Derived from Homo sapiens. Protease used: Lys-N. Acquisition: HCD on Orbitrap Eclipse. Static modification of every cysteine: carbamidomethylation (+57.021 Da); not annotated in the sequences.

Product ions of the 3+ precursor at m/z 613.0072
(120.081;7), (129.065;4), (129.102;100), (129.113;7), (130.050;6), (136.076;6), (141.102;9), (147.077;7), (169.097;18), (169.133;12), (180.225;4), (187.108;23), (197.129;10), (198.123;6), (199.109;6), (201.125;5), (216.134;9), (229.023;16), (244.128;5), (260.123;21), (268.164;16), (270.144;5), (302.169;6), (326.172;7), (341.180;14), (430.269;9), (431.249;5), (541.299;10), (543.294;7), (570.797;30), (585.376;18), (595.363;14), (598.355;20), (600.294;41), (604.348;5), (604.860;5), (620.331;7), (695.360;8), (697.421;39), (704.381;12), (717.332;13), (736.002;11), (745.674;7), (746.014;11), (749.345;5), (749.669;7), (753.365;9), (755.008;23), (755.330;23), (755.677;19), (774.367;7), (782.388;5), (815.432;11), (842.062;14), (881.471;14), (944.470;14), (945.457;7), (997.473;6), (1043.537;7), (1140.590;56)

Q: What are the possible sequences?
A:
1. KSLTPAVPVESKPDKPSG (confidence 99%)

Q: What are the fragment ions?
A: 198.123 b_2-H2O, 199.109 b_2-NH3, 216.134 b_2, 260.123 y_3, 268.164 int. PAV, 270.144 int. TPA, 302.169 int. SLT, 326.172 int. PVE, 341.180 int. KPD, 430.269 b_4, 541.299 y_16^3+, 570.797 y_11^2+, 598.355 b_6, 600.294 y_6, 620.331 y_12^2+, 695.360 y_14-H2O^2+, 697.421 b_7, 704.381 y_14^2+, 815.432 y_8, 944.470 y_9, 1043.537 y_10, 1140.590 y_11